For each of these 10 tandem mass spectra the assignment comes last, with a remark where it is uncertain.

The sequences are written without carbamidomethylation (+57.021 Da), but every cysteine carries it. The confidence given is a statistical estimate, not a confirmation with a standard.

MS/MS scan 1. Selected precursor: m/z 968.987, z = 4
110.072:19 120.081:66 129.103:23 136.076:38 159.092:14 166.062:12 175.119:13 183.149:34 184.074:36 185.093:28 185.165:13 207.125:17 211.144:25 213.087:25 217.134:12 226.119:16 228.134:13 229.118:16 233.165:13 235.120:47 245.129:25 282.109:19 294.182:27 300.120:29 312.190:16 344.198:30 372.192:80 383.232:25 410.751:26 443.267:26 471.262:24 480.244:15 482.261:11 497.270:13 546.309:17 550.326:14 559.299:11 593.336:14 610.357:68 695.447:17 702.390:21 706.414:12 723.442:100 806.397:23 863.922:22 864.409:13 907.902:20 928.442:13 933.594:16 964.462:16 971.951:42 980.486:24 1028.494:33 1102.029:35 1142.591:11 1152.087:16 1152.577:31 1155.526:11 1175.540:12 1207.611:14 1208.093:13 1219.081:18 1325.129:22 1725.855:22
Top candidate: IPTAINIPITTSPDSFFISEDEFEDRFGFPRPSK as its M+2 isotope
How sure: fairly high, 90%
Peak annotations: imm. F 120.081, y1-18 129.103, a2 183.149, internal SP 185.093, b2 211.144, internal PD 213.087, internal FP-28 217.134, internal IN 228.134, internal FP 245.129, internal SPD-18 282.109, b3-18 294.182, internal SPD 300.120, b3 312.190, b4 383.232, internal PTAIN 497.270, y9(2+) 546.309, b6-17 593.336, b6 610.357, a7 695.447, b7-17 706.414, b7 723.442, y13(2+) 806.397, y14(2+) 863.922, y15(2+) 928.442, b9 933.594, y16(2+) 971.951, y17(2+) 1028.494, y18(2+) 1102.029, y19(2+) 1175.540, y20(2+) 1219.081, y22(2+) 1325.129

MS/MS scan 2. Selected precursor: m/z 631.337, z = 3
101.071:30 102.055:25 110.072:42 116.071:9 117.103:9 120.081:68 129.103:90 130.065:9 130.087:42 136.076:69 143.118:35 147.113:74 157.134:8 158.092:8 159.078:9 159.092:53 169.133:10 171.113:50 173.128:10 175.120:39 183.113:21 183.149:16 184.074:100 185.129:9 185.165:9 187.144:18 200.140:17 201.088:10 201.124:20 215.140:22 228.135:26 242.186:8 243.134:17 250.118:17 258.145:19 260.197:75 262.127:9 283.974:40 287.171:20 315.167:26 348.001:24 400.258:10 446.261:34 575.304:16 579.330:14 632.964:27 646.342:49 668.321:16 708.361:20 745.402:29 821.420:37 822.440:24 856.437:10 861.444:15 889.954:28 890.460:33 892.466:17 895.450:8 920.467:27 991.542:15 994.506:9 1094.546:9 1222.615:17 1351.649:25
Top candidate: IGSGLIEEVVQVAEGELK with a sodium ion in place of a proton (+21.982 Da); the site is not settled
How sure: fairly high, 90%
Peak annotations: imm. Q 101.071, imm. E 102.055, y1-18 129.103, y1-17 130.087, a2 143.118, y1 147.113, b2 171.113, y2-18 242.186, b3 258.145, y2 260.197, a4 287.171, b4 315.167, y4 446.261, y5 575.304, y6 646.342, y7 745.402, y8-17 856.437, y16(2+) 861.444, y17(2+) 889.954, y17(2+)+i 890.460, b9 920.467, y11 1222.615

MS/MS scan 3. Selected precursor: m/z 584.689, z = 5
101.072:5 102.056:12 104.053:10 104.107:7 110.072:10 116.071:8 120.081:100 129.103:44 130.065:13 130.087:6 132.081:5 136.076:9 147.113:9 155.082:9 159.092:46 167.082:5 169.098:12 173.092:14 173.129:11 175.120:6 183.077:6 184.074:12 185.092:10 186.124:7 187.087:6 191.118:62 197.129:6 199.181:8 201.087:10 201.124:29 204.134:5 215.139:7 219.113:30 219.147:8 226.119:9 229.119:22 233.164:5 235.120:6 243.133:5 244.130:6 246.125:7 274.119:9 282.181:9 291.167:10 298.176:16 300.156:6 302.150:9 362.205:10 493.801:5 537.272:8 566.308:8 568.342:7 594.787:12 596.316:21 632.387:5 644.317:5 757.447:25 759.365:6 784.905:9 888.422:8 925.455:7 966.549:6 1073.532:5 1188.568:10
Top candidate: AFVEAEWSWDKPALVN(deam)GKEYPHASGK as its M+2 isotope
How sure: fairly high, 90%
Peak annotations: imm. E 102.056, imm. H 110.072, imm. F 120.081, y1-18 129.103, y1-17 130.087, imm. Y 136.076, y1 147.113, imm. W 159.092, internal PA 169.098, y4-17(2+) 173.092, internal EA-18 183.077, y2-18 186.124, a2 191.118, internal EA 201.087, internal VE-28 201.124, y2 204.134, b2 219.113, internal VE 229.119, internal PH 235.120, internal DK 244.130, internal WS-28 246.125, internal WS 274.119, internal PAL 282.181, y3 291.167, internal VEA 300.156, y4 362.205, y10(2+) 537.272, y16(3+) 566.308, y11(2+) 594.787, y6 596.316, y12(2+) 644.317, y15(2+) 784.905, y8 888.422, y10 1073.532, y11 1188.568

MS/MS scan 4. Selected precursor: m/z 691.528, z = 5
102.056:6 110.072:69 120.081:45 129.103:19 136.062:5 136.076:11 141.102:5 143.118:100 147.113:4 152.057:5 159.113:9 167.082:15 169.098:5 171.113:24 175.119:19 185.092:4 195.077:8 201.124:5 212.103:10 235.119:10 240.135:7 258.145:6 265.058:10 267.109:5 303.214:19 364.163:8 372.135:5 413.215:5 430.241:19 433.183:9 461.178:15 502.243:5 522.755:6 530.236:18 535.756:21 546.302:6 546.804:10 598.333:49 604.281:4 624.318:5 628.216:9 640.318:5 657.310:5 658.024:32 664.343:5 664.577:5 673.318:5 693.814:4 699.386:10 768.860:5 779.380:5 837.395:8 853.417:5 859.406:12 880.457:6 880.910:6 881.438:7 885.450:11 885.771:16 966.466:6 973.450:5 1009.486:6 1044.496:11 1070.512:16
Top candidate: GIPS(ph)PEHPPTIVESGLSHELSHPNCTPAPGTR as its M+2 isotope
How sure: medium, 75%
Other contenders: GIPSPEHPPT(ph)IVESGLSHELSHPNCTPAPGTR as its M+2 isotope - very low, 10%
Peak annotations (best match): imm. E 102.056, imm. H 110.072, internal PA-28 141.102, a2 143.118, internal PA 169.098, b2 171.113, y1 175.119, internal LS 201.124, internal PN 212.103, internal HP 235.119, internal SGL-18 240.135, internal SGL 258.145, internal PS(ph) 265.058, internal EH 267.109, internal PEH 364.163, internal PNC 372.135, y4-17 413.215, y4 430.241, y10(2+) 535.756, y6 598.333, y11(2+) 604.281, internal PS(ph)PEH 628.216, y19(3+) 673.318, y7 699.386, y14(2+) 768.860, y15(2+) 837.395, y8 859.406, y16(2+) 880.910, y25(3+) 885.450, y9 973.450, y19(2+) 1009.486, y10 1070.512

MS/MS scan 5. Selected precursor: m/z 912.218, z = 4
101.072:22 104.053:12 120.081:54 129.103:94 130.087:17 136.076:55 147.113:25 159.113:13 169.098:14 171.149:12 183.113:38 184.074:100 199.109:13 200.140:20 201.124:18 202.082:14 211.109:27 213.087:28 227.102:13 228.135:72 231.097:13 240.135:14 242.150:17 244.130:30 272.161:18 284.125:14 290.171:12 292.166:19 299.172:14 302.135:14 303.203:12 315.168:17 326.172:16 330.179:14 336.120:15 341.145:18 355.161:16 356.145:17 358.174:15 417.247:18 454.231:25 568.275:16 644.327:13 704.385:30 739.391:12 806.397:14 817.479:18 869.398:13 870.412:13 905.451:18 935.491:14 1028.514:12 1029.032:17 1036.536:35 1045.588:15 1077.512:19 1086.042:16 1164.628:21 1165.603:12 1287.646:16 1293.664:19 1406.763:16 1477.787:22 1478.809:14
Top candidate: LNSGVVYKGELQSVDGYMNIALEKTEEFINGVK as its M+1 isotope
How sure: fairly high, 85%
Peak annotations: imm. Q 101.072, imm. M 104.053, imm. F 120.081, y1-18 129.103, y1-17 130.087, imm. Y 136.076, y1 147.113, internal NS-18 184.074, a2 200.140, internal NS 202.082, b2-17 211.109, internal TE-18 213.087, b2 228.135, internal TE 231.097, internal LQ 242.150, internal SGV 244.130, internal SVD-18 284.125, internal YK 292.166, internal NIA 299.172, internal SVD 302.135, y3 303.203, b3 315.168, internal DGY 336.120, b4-17 355.161, internal NSGV 358.174, y4 417.247, b5-17 454.231, y13(2+) 739.391, b17(2+) 905.451, y8 935.491, y18(2+) 1028.514, y9 1036.536, y19-17(2+) 1077.512, y19(2+) 1086.042, y10 1164.628, y11 1293.664, y12 1406.763, y13 1477.787

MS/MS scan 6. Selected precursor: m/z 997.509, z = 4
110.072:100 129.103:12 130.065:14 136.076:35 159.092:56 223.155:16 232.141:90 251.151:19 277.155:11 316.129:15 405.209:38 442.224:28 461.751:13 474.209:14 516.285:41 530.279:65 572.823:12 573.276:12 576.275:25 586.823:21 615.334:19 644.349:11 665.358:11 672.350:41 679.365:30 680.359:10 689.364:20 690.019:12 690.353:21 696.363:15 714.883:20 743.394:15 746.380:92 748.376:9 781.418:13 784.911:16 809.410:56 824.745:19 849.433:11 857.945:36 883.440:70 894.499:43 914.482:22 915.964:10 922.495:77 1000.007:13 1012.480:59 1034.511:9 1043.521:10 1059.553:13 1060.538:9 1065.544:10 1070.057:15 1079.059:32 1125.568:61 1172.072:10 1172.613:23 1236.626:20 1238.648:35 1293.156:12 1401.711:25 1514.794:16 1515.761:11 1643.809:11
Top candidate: MRGEVVHIHLGQAGTQLGNSAWELYLLEHGLTQDGR as its M+1 isotope
How sure: high, 99%
Peak annotations: imm. H 110.072, imm. Y 136.076, imm. W 159.092, internal HI-28 223.155, y2 232.141, internal HI 251.151, internal LY 277.155, internal WE 316.129, b7(2+) 405.209, y8(2+) 442.224, b8(2+) 461.751, b4 474.209, b9(2+) 530.279, b5 573.276, y5 576.275, b10(2+) 586.823, b11(2+) 615.334, b6 672.350, b12(2+) 679.365, y6 689.364, b13(2+) 714.883, b14(2+) 743.394, y7 746.380, a7 781.418, b15-18(2+) 784.911, b7 809.410, b23(3+) 824.745, b16-17(2+) 849.433, b16(2+) 857.945, y8 883.440, a8 894.499, b17(2+) 914.482, b8 922.495, b19(2+) 1000.007, y9 1012.480, b9 1059.553, b21-18(2+) 1070.057, b21(2+) 1079.059, y10 1125.568, b23(2+) 1236.626, y11 1238.648, b24(2+) 1293.156, y12 1401.711, y13 1514.794

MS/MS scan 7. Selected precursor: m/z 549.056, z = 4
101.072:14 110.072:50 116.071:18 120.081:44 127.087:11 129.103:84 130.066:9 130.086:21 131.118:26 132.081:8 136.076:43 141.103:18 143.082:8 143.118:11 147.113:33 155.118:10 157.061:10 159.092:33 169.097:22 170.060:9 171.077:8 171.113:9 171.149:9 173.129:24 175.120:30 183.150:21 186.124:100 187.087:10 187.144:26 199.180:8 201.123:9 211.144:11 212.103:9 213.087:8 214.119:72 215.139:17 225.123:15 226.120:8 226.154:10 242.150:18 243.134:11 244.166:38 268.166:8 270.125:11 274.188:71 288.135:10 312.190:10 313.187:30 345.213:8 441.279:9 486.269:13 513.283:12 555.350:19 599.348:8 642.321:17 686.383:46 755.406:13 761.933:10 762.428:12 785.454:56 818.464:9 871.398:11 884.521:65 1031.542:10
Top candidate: LQEWIEAGRIDPTKPITPK as its M+1 isotope
How sure: fairly high, 90%
Peak annotations: imm. Q 101.072, y1-18 129.103, y1-17 130.086, y1 147.113, imm. W 159.092, b2-17 225.123, y2-18 226.154, b2 242.150, y2 244.166, y3 345.213, y8(2+) 441.279, y5 555.350, y14(2+) 761.933, y14(2+)+i 762.428

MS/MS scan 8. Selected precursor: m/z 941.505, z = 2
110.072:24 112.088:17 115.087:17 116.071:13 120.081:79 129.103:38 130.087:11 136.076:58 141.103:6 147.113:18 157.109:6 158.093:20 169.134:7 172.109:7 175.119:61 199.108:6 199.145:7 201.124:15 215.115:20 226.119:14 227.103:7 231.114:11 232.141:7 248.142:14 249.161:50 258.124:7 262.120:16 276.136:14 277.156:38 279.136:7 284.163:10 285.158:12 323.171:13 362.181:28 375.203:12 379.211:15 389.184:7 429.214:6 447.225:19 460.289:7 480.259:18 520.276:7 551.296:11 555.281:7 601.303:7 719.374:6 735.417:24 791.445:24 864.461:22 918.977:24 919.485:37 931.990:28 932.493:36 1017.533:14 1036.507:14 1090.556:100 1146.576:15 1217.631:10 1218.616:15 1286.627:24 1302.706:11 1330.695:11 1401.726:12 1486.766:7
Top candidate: IYTSLGRPEEAIATFGR as its M+1 isotope
How sure: high, 99%
Peak annotations: imm. R-17 112.088, imm. F 120.081, imm. Y 136.076, y1-18 157.109, y1-17 158.093, y1 175.119, internal PE-28 199.108, internal SL 201.124, y2-17 215.115, internal PE 227.103, y2 232.141, a2 249.161, b2 277.156, y3-17 362.181, y3 379.211, b4-18 447.225, y4 480.259, y5 551.296, y7 735.417, b7 791.445, y8 864.461, prec-18(2+) 931.990, prec-17(2+) 932.493, b9 1017.533, y10 1090.556, b10 1146.576, b11 1217.631, a12 1302.706, b12 1330.695, b13 1401.726, y14-17 1486.766

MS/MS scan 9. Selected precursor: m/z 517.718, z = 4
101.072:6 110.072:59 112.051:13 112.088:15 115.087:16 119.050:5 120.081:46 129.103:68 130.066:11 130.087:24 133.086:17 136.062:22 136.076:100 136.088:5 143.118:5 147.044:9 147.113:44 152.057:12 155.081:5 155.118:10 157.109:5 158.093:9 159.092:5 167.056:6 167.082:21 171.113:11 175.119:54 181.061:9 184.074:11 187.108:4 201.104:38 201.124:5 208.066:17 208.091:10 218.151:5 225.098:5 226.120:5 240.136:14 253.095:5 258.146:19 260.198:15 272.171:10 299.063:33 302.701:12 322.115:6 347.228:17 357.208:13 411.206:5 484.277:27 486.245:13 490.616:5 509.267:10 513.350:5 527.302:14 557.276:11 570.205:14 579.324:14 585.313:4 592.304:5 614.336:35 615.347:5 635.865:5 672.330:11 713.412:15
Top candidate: QNDNRS(ph)DDDDVVSSHRK as its M+1 isotope
How sure: medium, 65%
Peak annotations: a1 101.072, imm. H 110.072, imm. R-17 112.088, y1-18 129.103, y1-17 130.087, y1 147.113, b2-18 225.098, y6(2+) 357.208, y4 527.302, y5 614.336, y6 713.412

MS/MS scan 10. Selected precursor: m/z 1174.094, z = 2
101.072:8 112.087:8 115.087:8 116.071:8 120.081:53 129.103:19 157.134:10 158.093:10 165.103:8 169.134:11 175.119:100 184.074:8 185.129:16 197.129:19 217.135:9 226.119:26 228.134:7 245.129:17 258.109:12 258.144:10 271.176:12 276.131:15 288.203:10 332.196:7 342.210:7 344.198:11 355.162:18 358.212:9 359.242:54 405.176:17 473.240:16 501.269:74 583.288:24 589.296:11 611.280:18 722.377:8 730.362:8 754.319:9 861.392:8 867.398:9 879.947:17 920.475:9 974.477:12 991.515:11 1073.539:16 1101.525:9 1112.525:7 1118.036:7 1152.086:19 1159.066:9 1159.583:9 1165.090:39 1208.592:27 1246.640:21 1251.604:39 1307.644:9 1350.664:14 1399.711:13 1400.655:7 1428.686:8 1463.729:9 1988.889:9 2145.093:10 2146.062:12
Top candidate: unassigned

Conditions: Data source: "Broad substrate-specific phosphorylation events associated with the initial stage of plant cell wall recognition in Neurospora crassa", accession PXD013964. Taxon: Neurospora crassa. Proteins were proteolysed with trypsin. Recorded on Q Exactive.